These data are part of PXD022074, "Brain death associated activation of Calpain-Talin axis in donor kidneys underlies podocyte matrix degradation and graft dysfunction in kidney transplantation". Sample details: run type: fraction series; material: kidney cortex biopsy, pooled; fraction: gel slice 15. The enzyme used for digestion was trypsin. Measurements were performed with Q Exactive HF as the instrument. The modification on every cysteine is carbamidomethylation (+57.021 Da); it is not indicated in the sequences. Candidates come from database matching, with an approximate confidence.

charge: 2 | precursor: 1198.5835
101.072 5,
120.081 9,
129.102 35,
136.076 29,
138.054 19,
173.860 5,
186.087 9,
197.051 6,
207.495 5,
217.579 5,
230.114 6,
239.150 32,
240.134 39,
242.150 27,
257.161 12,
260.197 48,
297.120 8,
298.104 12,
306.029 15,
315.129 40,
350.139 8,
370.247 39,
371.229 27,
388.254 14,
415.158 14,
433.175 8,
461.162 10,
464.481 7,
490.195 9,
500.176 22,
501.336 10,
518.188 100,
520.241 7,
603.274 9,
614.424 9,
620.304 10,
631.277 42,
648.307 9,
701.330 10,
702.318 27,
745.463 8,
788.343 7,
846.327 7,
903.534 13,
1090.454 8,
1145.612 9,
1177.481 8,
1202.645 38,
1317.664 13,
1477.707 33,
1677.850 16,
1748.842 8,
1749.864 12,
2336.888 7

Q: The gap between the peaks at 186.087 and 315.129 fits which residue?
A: The step is 129.042; glutamate (E) has residue mass 129.043 and matches it.

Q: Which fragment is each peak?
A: 260.197 (y2 +KL); 388.254 (y3 +Q); 501.336 (y4 +I); 614.424 (y5 +L); 745.463 (y6 +M); 903.534 (y8 +SA); 1145.612 (y12); 1202.645 (y13 +G); 1317.664 (y14 +N[Deamidated]); 1477.707 (y15 +C); 1677.850 (y17 +SI); 1748.842 (y18 +A); 186.087 (b2 +QG); 315.129 (b3 +E); 648.307 (b6 +YGL); 370.247 (y3-H2O); 371.229 (y3-NH3); 297.120 (b3-H2O); 298.104 (b3-NH3); 461.162 (b4-NH3); 518.188 (b5-NH3); 631.277 (b6-NH3); 701.330 (b7-H2O); 702.318 (b7-NH3); 788.343 (b8-H2O); 1177.481 (b11-NH3); 101.072 (a1); 620.304 (a6); 230.114 (int ASA); 242.150 (int IQ); 257.161 (int QK); 136.076 (imm(Y))

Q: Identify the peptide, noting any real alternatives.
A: QGEYGLASICN[Deamidated]GGGGASAMLIQKL
Confidence: high

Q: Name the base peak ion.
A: For m/z 518.188, the assignment is b5-NH3: the first 5 residues (QGEYG), charge 1+ after loss of ammonia.

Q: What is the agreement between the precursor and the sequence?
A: Taking 1198.5829 as the calculated m/z, the error equals +0.5 ppm.